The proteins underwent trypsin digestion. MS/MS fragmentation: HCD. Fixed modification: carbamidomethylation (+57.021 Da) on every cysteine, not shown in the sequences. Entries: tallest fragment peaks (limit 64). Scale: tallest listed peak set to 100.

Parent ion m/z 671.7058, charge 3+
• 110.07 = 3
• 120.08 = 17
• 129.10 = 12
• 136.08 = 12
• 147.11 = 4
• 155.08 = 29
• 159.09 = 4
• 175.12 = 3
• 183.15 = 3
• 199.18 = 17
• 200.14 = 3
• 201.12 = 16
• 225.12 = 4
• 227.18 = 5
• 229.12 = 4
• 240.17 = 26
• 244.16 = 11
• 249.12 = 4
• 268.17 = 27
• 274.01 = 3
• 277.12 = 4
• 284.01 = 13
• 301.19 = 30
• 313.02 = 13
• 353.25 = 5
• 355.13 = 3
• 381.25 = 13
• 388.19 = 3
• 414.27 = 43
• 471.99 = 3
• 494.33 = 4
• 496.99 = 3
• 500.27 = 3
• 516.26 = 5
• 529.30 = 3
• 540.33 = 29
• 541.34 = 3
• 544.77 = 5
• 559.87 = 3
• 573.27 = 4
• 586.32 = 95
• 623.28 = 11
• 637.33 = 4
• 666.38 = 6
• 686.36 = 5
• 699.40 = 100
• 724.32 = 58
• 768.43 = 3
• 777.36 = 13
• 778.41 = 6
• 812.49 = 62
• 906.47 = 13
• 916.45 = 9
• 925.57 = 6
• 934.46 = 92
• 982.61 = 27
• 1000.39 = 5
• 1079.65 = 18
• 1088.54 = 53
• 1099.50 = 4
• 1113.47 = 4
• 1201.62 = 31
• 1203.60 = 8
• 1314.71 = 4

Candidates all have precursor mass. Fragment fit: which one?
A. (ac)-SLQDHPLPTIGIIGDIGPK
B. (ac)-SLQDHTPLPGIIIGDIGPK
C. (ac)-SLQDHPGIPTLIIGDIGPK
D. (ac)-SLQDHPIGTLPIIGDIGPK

Answer: B
Number of matched b and y ions: 13 for A, 20 for B, 15 for C and 11 for D.

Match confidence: 99%
Fragment matches: H immonium = 110.07, y1-H2O = 129.10, y1 = 147.11, PG internal = 155.08, II-CO internal = 199.18, DI-CO internal = 201.12, b2-H2O = 225.12, II internal = 227.18, DI internal = 229.12, y2 = 244.16, LPG internal = 268.17, y3 = 301.19, LPGI internal = 381.25, y4 = 414.27, PGIII internal = 494.33, b9++ = 516.26, y5 = 529.30, y11++ = 540.33, b10++ = 544.77, y6 = 586.32, b5 = 623.28, y7 = 699.40, b6 = 724.32, y8 = 812.49, a8 = 906.47, b8-H2O = 916.45, y9 = 925.57, b8 = 934.46, y10 = 982.61, y11 = 1079.65, b10 = 1088.54, b11 = 1201.62, b12 = 1314.71